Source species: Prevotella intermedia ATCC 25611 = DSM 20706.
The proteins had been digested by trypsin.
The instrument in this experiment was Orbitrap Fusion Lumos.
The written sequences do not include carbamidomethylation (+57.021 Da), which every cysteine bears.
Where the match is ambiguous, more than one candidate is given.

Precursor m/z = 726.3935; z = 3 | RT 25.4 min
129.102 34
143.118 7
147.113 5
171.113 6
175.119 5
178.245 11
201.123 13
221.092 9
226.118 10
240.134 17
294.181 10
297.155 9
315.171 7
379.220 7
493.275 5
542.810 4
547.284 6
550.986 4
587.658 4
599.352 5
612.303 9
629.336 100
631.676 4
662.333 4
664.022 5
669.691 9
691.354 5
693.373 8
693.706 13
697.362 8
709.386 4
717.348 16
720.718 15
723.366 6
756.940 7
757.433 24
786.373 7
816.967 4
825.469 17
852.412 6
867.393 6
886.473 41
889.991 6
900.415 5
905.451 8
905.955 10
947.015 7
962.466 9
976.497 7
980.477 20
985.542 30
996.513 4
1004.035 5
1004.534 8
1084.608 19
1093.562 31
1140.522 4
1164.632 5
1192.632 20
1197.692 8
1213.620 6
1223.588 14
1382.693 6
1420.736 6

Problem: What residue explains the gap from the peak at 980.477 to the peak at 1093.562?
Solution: Peak-to-peak difference 113.085; matches leucine or isoleucine (L/I), residue mass 113.084.

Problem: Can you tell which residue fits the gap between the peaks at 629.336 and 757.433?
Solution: The separation is 128.097, consistent with lysine (K) at residue mass 128.095.

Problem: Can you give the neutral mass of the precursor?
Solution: First m/z − 1.00728, then × 3: 2176.159 Da.

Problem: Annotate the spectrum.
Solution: 629.336 [y5], 886.473 [y7], 1093.562 [b10], 985.542 [y8], 757.433 [y6], 1192.632 [b11], 980.477 [b9], 1084.608 [y9], 825.469 [y14++], 720.718 [prec-NH3+++], 693.706 [y18+++ isotope], 226.118 [internal-PQ], 962.466 [b9-H2O], 669.691 [y17+++], 693.373 [y18+++], 1197.692 [y10], 1004.534 [y17++ isotope], 143.118 [a2], 756.940 [y13++], 315.171 [y5++], 947.015 [y16++], 379.220 [y6++], 1420.736 [b13], 171.113 [b2], 867.393 [b8], 547.284 [b10++], 889.991 [y15++], 599.352 [y10++], 1004.035 [y17++], 1164.632 [a11], 175.119 [y1], 493.275 [y8++], 542.810 [y9++], 631.676 [y16+++]

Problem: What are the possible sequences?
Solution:
1. VANNEHTTLLVVEKPQQTR, high